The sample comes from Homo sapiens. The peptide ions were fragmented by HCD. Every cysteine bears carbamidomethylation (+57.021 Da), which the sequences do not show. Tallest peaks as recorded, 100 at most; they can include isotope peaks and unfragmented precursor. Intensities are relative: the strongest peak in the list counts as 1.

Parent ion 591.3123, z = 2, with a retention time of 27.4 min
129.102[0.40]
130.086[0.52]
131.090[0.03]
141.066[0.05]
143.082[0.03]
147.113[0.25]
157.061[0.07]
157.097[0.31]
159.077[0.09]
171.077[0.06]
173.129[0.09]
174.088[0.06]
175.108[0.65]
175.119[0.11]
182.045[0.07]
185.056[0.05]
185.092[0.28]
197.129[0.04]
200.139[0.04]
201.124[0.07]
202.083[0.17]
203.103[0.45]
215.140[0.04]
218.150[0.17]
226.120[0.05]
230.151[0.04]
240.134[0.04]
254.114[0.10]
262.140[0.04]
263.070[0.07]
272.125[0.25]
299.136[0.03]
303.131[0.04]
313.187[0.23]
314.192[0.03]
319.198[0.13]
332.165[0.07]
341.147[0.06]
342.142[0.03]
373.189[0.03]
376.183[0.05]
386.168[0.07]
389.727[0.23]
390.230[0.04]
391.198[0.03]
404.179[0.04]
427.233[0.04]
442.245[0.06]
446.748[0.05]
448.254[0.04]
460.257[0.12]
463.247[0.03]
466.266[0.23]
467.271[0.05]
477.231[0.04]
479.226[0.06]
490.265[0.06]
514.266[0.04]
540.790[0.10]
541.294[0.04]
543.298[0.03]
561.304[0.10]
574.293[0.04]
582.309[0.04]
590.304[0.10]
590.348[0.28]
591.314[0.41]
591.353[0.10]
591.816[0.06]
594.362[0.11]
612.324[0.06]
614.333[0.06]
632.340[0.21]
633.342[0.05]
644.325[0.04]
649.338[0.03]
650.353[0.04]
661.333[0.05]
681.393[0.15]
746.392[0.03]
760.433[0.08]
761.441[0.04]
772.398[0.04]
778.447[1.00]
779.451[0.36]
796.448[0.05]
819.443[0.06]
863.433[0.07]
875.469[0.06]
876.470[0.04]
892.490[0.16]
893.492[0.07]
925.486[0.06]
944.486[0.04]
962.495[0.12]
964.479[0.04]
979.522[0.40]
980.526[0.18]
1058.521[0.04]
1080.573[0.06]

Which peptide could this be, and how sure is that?
TTSNPSKFTAK
ID confidence: secure, 99%

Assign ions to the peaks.
129.102 y1-H2O, 130.086 y1-NH3, 131.090 y1-NH3+i, 147.113 y1, 174.088 internal-SN-CO, 175.108 a2, 185.092 b2-H2O, 200.139 y2-H2O, 201.124 y2-NH3, 202.083 internal-SN, 203.103 b2, 218.150 y2, 262.140 a3, 272.125 b3-H2O, 299.136 internal-SNP, 303.131 internal-TSN, 313.187 internal-PSK, 314.192 internal-PSK+i, 319.198 y3, 376.183 a4, 386.168 b4-H2O, 389.727 y7^2, 390.230 y7^2+i, 404.179 b4, 427.233 internal-NPSK, 446.748 y8^2, 448.254 y4-H2O, 460.257 internal-PSKF, 466.266 y4, 467.271 y4+i, 490.265 y9^2, 540.790 y10^2, 541.294 y10^2+i, 561.304 internal-PSKFT, 582.309 precursor-H2O^2, 591.314 precursor^2, 591.816 precursor^2+i, 594.362 y5, 632.340 internal-PSKFTA, 633.342 internal-PSKFTA+i, 681.393 y6, 760.433 y7-H2O, 761.441 y7-H2O+i, 778.447 y7, 779.451 y7+i, 863.433 b8, 875.469 y8-NH3, 876.470 y8-NH3+i, 892.490 y8, 893.492 y8+i, 962.495 y9-NH3, 964.479 b9, 979.522 y9, 980.526 y9+i, 1080.573 y10

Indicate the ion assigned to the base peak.
m/z 778.447, ion y7, the last 7 residues (PSKFTAK), charge 1+.